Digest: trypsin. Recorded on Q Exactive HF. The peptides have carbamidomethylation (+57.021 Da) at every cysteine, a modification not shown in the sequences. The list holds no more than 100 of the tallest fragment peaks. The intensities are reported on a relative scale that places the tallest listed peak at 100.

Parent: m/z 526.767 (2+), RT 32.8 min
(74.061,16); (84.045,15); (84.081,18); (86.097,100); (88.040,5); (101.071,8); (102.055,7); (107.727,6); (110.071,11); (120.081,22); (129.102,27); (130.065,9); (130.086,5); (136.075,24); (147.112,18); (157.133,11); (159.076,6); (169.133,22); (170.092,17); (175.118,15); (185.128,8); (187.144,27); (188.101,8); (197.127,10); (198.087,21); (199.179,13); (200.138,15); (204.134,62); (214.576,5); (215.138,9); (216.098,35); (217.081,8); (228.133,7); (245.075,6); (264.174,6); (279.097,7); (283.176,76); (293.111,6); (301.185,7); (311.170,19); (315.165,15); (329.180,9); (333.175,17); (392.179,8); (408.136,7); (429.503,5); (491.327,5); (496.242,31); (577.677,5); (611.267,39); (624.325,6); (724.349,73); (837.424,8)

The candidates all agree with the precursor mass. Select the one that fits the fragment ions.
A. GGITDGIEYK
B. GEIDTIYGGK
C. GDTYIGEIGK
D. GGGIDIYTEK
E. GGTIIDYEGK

GGTIIDYEGK, listed as E. Ion types: b and y; matched: 4 for A, 2 for B, 2 for C, 1 for D and 9 for E.

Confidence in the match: secure, 99%
Explained peaks: {"imm T": 74.061, "imm E-H2O": 84.045, "imm K-NH3": 84.081, "imm L/I": 86.097, "imm D": 88.040, "imm E": 102.055, "y1-H2O": 129.102, "y1-NH3": 130.086, "imm Y": 136.075, "y1": 147.112, "int GT": 159.076, "int TI-CO": 187.144, "a3": 188.101, "int TI-H2O": 197.127, "b3-H2O": 198.087, "y2": 204.134, "int TI": 215.138, "b3": 216.098, "int DY": 279.097, "int YE": 293.111, "a4": 301.185, "b4-H2O": 311.170, "y3-H2O": 315.165, "b4": 329.180, "y3": 333.175, "int IDY": 392.179, "int DYE": 408.136, "y4": 496.242, "y5": 611.267, "y6": 724.349, "y7": 837.424}